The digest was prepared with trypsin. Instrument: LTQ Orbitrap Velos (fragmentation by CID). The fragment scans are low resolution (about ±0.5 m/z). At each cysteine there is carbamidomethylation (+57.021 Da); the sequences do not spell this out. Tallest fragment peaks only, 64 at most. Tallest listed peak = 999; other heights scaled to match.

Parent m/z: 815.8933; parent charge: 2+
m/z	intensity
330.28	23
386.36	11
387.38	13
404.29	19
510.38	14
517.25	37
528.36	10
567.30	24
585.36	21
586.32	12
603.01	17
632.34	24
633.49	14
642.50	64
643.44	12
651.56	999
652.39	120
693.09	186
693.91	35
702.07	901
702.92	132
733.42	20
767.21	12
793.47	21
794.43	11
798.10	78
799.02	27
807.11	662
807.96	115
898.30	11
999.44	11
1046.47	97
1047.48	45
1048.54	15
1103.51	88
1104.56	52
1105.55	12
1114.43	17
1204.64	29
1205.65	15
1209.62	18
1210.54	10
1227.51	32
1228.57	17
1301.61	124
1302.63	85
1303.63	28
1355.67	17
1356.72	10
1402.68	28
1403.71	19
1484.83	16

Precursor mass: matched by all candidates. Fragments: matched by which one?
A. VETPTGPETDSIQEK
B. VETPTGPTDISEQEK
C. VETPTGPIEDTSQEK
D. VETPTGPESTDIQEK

Candidate D: VETPTGPESTDIQEK.

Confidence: 0.99
Assigned peaks:
| m/z | ion |
|---|---|
| 651.56 | y12²⁺ |
| 702.07 | y13²⁺ |
| 807.11 | p-H2O²⁺ |
| 693.09 | y13-H2O²⁺ |
| 1301.61 | y12 |
| 1046.47 | y9 |
| 1103.51 | y10 |
| 1302.63 | y12 13C |
| 642.50 | y12-H2O²⁺ |
| 1104.56 | y10 13C |
| 1047.48 | y9 13C |
| 517.25 | y4 |
| 1227.51 | b12 |
| 1204.64 | y11 |
| 1402.68 | y13 |
| 567.30 | b6-H2O |
| 632.34 | y5 |
| 330.28 | b3 |
| 585.36 | b6 |
| 793.47 | b8-H2O |
| 733.42 | y6 |
| 1403.71 | y13 13C |
| 1355.67 | b13 |
| 1228.57 | b12 13C |
| 1205.65 | y11 13C |
| 794.43 | b8-H2O 13C |
| 999.44 | b10 |
| 1356.72 | b13 13C |